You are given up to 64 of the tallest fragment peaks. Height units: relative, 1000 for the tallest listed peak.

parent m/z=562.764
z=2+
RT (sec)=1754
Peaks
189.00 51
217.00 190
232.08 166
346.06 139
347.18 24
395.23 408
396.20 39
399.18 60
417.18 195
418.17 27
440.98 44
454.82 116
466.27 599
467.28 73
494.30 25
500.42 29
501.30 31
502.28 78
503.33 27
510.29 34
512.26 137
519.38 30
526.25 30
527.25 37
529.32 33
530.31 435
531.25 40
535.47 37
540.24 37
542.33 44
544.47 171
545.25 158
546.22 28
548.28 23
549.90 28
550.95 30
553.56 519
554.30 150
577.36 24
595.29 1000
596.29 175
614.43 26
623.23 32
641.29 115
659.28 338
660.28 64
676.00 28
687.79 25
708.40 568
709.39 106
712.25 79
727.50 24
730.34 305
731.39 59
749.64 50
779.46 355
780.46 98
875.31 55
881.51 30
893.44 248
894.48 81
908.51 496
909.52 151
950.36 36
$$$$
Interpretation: SEEALEAYGR
Match probability: 99%
Modified residues: none; Monoisotopic mass: 1123.5146 Da; Cleavages seen: 9 of 9; Precursor neutral mass: 1123.513 Da
Assigned peaks: {"b2": 217.00, "y2": 232.08, "b3": 346.06, "y3": 395.23, "y3 isotope": 396.20, "b4-H2O": 399.18, "b4": 417.18, "b4 isotope": 418.17, "y8^2": 454.82, "y4": 466.27, "y4 isotope": 467.28, "a5": 502.28, "b5-H2O": 512.26, "y9^2": 519.38, "b5": 530.31, "b5 isotope": 531.25, "prec-H2O^2": 553.56, "y5-H2O": 577.36, "y5": 595.29, "y5 isotope": 596.29, "b6-H2O": 641.29, "b6": 659.28, "b6 isotope": 660.28, "y6": 708.40, "y6 isotope": 709.39, "b7-H2O": 712.25, "b7": 730.34, "b7 isotope": 731.39, "y7": 779.46, "y7 isotope": 780.46, "b8-H2O": 875.31, "b8": 893.44, "b8 isotope": 894.48, "y8": 908.51, "y8 isotope": 909.52, "b9": 950.36}

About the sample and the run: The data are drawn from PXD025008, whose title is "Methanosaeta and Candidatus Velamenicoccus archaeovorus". Recorded for this sample: run type: fraction series; organism: Methanosaeta and Candidatus Velamenicoccus archaeovorus (enrichment culture); material: cells; medium: methanogenic medium with limonene as carbon source; fraction: gel slice 02. Proteolytic enzyme: trypsin. Acquisition details: instrument LTQ Orbitrap Velos, fragmentation CID. Fragment tolerance: 0.5 m/z.